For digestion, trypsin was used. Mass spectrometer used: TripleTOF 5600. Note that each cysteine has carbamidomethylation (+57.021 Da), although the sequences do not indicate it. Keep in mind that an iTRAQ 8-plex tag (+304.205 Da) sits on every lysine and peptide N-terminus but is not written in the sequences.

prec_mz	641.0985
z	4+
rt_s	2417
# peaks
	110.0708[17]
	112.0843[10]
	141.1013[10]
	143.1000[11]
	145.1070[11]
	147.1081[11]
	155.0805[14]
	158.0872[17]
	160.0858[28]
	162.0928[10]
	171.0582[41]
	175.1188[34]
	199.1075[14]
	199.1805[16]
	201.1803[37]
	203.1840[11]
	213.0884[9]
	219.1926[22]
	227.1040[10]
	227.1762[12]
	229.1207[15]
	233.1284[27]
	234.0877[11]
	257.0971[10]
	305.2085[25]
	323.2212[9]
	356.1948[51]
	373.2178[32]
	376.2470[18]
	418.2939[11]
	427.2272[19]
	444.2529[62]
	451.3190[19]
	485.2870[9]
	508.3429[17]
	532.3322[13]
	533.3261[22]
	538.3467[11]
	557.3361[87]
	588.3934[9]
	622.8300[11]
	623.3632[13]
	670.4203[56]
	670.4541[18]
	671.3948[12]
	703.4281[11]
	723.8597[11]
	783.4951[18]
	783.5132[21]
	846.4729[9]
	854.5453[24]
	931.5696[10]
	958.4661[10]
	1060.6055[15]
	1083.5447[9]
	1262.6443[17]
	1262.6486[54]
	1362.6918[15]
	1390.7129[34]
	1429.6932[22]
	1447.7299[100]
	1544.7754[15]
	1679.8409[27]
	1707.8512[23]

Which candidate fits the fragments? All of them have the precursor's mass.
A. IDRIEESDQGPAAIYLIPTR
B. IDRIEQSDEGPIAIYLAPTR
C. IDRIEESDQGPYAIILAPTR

Candidate C. Matches (b and y ions) = 10 for A, 10 for B and 16 for C.

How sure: 99%
Fragment matches:
y1 175.1188
y3 373.2178
y4 444.2529
y5 557.3361
y6 670.4203
y7 783.5132
y8 854.5453
b1 418.2939
b2 533.3261
b5 931.5696
b6 1060.6055
b8 1262.6486
b9 1390.7129
b10 1447.7299
b11 1544.7754
b12 1707.8512
y3-NH3 356.1948
y4-NH3 427.2272
b8-H2O++ 622.8300
a12 1679.8409
internal-GP 155.0805
internal-PT 199.1075
internal-II-CO 199.1805
internal-II 227.1762